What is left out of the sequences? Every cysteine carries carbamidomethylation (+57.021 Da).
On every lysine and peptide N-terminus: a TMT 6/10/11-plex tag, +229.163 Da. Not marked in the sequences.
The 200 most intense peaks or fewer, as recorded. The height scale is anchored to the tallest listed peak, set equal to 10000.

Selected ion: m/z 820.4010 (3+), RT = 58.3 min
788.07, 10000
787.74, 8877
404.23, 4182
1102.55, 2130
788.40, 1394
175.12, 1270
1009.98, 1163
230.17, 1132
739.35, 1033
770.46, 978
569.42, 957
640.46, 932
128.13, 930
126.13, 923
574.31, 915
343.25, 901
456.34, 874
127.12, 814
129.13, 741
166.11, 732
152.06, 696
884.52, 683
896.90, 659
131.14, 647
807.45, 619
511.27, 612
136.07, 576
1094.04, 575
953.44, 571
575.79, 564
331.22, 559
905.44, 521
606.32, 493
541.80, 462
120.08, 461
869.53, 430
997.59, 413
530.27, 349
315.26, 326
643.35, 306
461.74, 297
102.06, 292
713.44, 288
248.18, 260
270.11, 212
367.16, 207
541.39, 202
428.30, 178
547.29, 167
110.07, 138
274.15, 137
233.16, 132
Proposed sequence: LLLAEDS[+79.9663]EEEVDFLSERR
Certainty: 99%
PTMs: phosphorylation on S7
Elemental formula: C100[13C]4H169N25[15N]O40P
Monoisotopic mass: 2458.1832 Da
Cleavages seen: 12 of 17
Species: Homo sapiens
Observed mass: 2458.181 Da
Residues the ladder does not order: E5-D6, S7-E9, F13-L14, S15-E16
What each peak is: 102.06 (imm. E), 120.08 (imm. F), 126.13 (reporter ion), 127.12 (reporter ion), 128.13 (reporter ion), 129.13 (reporter ion), 131.14 (reporter ion), 166.11 (y2^2+), 175.12 (y1), 230.17 (intact tag), 274.15 (y4^2+), 315.26 (a1), 331.22 (y2), 343.25 (b1), 404.23 (y6^2+), 456.34 (b2), 461.74 (y7^2+), 511.27 (y8^2+), 530.27 (y4-NH3), 547.29 (y4), 569.42 (b3), 575.79 (y9^2+), 640.46 (b4), 643.35 (y5-NH3), 739.35 (y12-H3PO4^2+), 787.74 (precursor-H3PO4^3+), 788.07 (precursor-H3PO4^3+ 13C), 788.40 (precursor-H3PO4^3+ 13C2), 807.45 (y6), 884.52 (b6), 896.90 (y15-H3PO4^2+), 905.44 (y7-NH3), 953.44 (y16-H3PO4^2+), 1009.98 (y17-H3PO4^2+), 1094.04 (b17-H3PO4^2+)

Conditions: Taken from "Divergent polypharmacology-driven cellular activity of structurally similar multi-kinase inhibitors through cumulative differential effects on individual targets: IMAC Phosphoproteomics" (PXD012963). Sample origin: Homo sapiens. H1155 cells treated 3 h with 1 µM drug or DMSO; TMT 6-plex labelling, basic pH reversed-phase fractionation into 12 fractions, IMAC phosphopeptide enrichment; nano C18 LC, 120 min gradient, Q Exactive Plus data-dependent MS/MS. The sample: strain: NCI-H1155; material: cells; health: lung cancer cell line; dose: 1 µM; time: 3 h; extract: IMAC phosphopeptide enrichment; tmt channels: DMSO vehicle, foretinib, cabozantinib (duplicates each). Proteolysis was carried out with trypsin.